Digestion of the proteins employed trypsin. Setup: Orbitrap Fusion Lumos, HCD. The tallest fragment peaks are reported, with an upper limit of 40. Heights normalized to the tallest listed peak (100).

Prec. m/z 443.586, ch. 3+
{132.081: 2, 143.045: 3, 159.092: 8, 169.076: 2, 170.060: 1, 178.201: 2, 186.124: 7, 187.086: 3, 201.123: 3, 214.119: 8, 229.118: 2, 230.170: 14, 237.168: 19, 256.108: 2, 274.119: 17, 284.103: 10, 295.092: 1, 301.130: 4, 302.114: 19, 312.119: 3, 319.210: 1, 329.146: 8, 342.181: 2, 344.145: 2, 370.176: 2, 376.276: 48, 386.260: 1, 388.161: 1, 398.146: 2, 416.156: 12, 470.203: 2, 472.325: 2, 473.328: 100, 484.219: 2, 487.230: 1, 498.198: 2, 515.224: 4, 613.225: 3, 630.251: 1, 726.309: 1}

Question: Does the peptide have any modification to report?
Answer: Yes (a TMT 6/10/11-plex tag on K9).

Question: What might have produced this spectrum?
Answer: DWNVDLIPK(tmt) (99%)

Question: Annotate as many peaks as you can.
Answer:
473.33,y2
376.28,y1
237.17,y2++
302.11,b2
274.12,a2
230.17,tag ion
416.16,b3
284.10,b2-H2O
329.15,internal-NVD
214.12,internal-NV
159.09,imm W
186.12,internal-NV-CO
515.22,b4
301.13,internal-WN
613.23,b5-NH3
201.12,internal-DL-CO
398.15,b3-H2O
229.12,internal-DL
498.20,b4-NH3
388.16,a3
630.25,b5
726.31,b6-NH3
487.23,a4

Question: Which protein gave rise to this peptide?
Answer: Rab GDP dissociation inhibitor alpha (Gdi1, P50396), residues 71 to 79; it is shared, with other genes numbering 1.

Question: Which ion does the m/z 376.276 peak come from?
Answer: The annotation at m/z 376.276 is y1, which stands for the last residue (K), charge 1+.

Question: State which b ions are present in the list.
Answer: b2, b3, b4 and b5.